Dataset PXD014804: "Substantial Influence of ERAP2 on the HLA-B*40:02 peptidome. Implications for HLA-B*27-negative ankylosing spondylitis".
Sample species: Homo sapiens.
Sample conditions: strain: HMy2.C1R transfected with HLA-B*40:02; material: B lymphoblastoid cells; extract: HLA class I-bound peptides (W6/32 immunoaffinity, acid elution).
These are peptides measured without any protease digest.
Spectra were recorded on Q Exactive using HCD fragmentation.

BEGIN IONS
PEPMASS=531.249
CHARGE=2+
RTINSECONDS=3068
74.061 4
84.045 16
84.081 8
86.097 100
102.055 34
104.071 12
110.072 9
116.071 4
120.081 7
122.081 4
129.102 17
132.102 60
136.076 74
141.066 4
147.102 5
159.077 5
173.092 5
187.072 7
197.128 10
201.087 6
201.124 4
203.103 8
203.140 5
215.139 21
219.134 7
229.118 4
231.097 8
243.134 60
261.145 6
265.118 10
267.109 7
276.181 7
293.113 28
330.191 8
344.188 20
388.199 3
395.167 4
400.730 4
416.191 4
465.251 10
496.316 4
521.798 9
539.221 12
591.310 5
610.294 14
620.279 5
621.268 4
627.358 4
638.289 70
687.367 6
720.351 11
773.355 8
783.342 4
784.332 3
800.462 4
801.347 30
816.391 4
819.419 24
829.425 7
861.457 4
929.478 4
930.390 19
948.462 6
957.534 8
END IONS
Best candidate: HEQSGVYEL (99%)
PTMs: none | Calculated monoisotopic mass: 1060.4825 Da | Share of listed intensity explained: 65% | Cleavages seen: 6 of 8 | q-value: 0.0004 | Source protein: Angiopoietin-related protein 6 (ANGPTL6, Q8NI99) | Protein positions: 268-276 | Species: Homo sapiens | Neutral mass: 1060.483 Da | Stretches of unproven order: H1-E2, S4-G5
Interpreted peaks:
132.102 y1
261.145 y2
267.109 b2
395.167 b3
539.221 b5
638.289 b6
801.347 b7
930.390 b8
243.134 y2-H2O
620.279 b6-H2O
621.268 b6-NH3
783.342 b7-H2O
784.332 b7-NH3
610.294 a6
773.355 a7
265.118 int. YE-CO
293.113 int. YE
84.045 immonium E-H2O
86.097 immonium L/I
102.055 immonium E
110.072 immonium H
136.076 immonium Y